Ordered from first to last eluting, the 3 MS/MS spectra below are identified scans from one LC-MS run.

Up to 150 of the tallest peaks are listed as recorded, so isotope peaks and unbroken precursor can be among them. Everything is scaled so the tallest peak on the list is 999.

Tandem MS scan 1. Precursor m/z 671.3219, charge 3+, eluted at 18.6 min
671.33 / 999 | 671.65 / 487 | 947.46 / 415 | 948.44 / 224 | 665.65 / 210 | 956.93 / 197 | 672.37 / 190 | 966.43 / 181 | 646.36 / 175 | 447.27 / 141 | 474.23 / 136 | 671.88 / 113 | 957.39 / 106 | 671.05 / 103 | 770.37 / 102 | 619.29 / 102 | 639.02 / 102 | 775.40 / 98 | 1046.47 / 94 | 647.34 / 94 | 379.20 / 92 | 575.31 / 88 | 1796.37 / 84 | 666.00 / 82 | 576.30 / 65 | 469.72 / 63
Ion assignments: 447.27 y4+ | 575.31 y5+ +Q | 646.36 y6+ +A | 775.40 y7+ +E | 947.46 y9+ +GD | 474.23 y9++ | 770.37 y14++ | 956.93 y18++ | 966.43 b9+ | 619.29 b12++ +VGD | 379.20 y7-H2O++ | 948.44 b9-H2O+ | 665.65 p-NH3+++
Assignment: VGMGQKDSYVGDEAQSKRG (prob. 90%)
Modified residues: none
Molecular formula: C82H134N26O31S
Calculated mass: 2010.9429 Da
Bonds covered: 8 of 18
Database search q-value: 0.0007

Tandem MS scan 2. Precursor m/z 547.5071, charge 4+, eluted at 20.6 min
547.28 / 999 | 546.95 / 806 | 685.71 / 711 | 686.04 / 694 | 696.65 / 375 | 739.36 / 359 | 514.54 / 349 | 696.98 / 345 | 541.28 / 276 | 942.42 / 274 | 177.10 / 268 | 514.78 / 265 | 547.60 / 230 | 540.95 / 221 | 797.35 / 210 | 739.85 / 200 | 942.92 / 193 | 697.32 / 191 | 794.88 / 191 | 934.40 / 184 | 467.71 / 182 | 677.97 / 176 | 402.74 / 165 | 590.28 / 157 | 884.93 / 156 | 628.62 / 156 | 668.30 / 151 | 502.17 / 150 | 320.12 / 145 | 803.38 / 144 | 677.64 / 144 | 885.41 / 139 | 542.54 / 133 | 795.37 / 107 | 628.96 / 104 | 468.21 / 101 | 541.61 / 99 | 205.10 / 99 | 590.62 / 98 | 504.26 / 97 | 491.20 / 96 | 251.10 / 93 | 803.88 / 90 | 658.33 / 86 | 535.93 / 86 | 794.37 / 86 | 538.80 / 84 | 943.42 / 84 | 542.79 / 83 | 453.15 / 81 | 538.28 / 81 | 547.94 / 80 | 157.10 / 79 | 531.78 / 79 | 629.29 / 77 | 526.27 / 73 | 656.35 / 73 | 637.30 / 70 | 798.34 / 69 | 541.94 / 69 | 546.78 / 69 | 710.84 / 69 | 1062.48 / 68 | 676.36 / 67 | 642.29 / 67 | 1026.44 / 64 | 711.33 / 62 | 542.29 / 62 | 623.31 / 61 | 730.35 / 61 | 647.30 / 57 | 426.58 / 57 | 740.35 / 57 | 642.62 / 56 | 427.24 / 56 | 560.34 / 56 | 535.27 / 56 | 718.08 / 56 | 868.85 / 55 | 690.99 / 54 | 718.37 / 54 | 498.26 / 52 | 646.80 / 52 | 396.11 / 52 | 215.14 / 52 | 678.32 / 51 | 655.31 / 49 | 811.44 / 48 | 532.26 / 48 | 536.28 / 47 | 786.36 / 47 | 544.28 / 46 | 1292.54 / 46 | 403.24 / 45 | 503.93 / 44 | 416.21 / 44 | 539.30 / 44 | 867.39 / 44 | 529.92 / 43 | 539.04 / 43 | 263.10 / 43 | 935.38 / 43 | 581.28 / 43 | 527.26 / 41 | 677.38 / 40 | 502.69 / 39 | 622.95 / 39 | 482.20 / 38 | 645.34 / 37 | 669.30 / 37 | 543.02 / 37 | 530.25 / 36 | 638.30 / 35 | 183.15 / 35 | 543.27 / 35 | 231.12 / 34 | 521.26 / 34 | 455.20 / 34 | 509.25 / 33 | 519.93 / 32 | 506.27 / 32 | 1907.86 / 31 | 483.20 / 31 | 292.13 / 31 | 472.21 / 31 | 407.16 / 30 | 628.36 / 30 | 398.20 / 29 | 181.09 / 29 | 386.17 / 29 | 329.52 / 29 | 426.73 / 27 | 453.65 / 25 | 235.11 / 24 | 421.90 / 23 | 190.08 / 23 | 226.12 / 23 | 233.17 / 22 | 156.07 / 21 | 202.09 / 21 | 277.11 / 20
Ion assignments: 581.28 y4+ | 668.30 y5+ +S | 797.35 y6+ +E | 934.40 y7+ +H | 467.71 y7++ | 1062.48 y8+ +K | 646.80 y10++ +TE | 710.84 y11++ +K | 739.36 y12++ +G | 803.38 y13++ +Q | 535.93 y13+++ | 590.28 y14+++ +Y | 942.42 y15++ +D | 628.62 y15+++ | 677.64 y16+++ +F | 696.65 y17+++ +G | 157.10 b2+ +VG | 730.35 y12-H2O++ | 794.37 y13-H2O++ | 794.88 b14-H2O++ | 320.12 GFD internal | 407.16 DYQ internal | 416.21 GKTE internal | 482.20 HESQ internal | 468.21 y7++ iso1 | 590.62 y14+++ iso1 | 628.96 y15+++ iso1 | 629.29 y15+++ iso2 | 677.97 y16+++ iso1 | 696.98 y17+++ iso1 | 697.32 y17+++ iso2 | 803.88 y13++ iso1 | 942.92 y15++ iso1 | 943.42 y15++ iso2
Assignment: VGFDYQGKTEKHESQRDY (prob. 99%)
Modified residues: none
Molecular formula: C95H139N27O33
Calculated mass: 2186.0029 Da
Bonds covered: 13 of 17
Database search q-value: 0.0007
Protein match: Src substrate cortactin (CTTN, Q14247)
Location: 174-191
Protein's organism: Homo sapiens

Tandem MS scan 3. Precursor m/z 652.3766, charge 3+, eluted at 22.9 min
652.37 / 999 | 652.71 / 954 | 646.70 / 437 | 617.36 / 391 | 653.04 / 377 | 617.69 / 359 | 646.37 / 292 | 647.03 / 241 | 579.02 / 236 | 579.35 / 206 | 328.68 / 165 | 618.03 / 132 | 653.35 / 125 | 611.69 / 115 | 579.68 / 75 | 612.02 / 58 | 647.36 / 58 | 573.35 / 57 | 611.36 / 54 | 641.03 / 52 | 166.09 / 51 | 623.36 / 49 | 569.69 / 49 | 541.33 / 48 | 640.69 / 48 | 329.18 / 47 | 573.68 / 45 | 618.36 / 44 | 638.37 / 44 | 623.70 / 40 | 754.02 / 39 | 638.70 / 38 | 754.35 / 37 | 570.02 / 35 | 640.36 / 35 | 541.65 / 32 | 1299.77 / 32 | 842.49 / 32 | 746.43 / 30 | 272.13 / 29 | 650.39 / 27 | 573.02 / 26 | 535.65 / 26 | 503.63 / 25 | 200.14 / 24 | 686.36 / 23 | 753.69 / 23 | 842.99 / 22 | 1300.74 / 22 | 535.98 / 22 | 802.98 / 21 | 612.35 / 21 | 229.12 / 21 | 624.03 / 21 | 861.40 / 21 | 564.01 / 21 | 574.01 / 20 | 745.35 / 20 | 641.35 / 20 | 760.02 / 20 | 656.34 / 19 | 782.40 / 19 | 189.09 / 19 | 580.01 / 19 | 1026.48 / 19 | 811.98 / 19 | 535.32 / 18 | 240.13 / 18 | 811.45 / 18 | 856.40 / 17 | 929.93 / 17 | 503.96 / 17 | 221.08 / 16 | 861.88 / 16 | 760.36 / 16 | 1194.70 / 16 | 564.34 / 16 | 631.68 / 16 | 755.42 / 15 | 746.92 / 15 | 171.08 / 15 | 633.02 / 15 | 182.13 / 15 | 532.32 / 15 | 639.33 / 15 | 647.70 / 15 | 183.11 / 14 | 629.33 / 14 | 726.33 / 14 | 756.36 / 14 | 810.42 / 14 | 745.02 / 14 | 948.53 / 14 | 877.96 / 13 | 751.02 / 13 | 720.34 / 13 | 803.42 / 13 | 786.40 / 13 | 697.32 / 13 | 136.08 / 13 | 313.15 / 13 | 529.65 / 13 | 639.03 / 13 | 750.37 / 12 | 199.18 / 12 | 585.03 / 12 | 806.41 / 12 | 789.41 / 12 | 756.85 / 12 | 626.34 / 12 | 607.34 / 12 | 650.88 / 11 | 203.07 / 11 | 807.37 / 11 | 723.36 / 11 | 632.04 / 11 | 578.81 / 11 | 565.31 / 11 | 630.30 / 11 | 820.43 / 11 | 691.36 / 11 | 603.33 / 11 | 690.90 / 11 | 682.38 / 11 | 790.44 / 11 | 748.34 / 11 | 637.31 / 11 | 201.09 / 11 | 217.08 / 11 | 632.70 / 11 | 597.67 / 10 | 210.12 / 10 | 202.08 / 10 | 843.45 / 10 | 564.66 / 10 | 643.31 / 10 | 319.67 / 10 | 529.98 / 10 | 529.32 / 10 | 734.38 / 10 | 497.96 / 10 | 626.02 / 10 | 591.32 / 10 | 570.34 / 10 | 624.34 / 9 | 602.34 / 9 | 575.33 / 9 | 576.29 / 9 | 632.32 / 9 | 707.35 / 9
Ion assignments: 221.08 y2+ +DS | 575.33 y5+ +KLI | 1299.77 y12+ | 650.39 y12++ | 842.49 y15++ +RID | 272.13 b2+ +RD | 541.33 b4+ +RI | 656.34 b5+ +D | 328.68 b5++ | 591.32 b10++ | 690.90 b12++ +AK | 203.07 y2-H2O+ | 639.33 b5-NH3+ | 319.67 b5-H2O++ | 682.38 b12-NH3++ | 746.43 b13-NH3++ | 802.98 b14-NH3++ | 646.37 p-H2O+++ | 646.70 p-NH3+++ | 329.18 b5++ iso1 | 647.03 p-NH3+++ iso1 | 842.99 y15++ iso1
Assignment: RDRIDIANARAKKLIDS (prob. 90%)
Modified residues: none
Molecular formula: C82H147N29O26
Calculated mass: 1954.1072 Da
Bonds covered: 6 of 16
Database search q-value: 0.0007
Protein match: Synaptosomal-associated protein 23 (SNAP23, O00161)
Location: 195-211
Protein's organism: Homo sapiens

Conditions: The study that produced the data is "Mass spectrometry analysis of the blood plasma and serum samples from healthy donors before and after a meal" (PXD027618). The sample derives from Homo sapiens. Conditions of this sample: material: blood serum; clinical group: healthy; extract: endogenous peptides (below 10 kDa ultrafiltrate, C18 desalted). Data were acquired on peptides that had not been treated with a protease. What were the spectra measured on? Q Exactive HF.